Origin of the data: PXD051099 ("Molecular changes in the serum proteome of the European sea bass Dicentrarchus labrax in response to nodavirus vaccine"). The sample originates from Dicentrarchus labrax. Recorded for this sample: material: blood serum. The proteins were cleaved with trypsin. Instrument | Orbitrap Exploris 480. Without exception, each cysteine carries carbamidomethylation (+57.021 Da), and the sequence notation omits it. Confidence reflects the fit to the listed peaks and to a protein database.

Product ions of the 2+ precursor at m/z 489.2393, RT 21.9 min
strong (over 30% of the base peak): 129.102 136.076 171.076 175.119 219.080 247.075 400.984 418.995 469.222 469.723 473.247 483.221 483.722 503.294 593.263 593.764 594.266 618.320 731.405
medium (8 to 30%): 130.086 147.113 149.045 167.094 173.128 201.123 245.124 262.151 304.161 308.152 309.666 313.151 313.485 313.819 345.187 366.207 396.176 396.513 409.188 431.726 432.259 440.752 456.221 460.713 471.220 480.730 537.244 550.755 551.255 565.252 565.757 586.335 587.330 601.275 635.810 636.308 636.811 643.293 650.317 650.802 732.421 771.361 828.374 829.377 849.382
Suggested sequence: DMLDAKER
ID confidence: 0.99
PTMs: none
Explained intensity: 28%
Backbone bonds with an ion: 7 of 7
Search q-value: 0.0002
Protein match: Apolipoprotein Eb (A0A8C4DAF8)
Location: 112-119
Species: Dicentrarchus labrax
Observed mass: 976.464 Da
Order not fixed by the main ion series: none
Labelled peaks: 175.119 = y1 | 304.161 = y2 | 432.259 = y3 | 503.294 = y4 | 618.320 = y5 | 309.666 = y5++ | 731.405 = y6 | 366.207 = y6++ | 431.726 = y7++ | 247.075 = b2 | 219.080 = a2 | 480.730 = parent-NH3++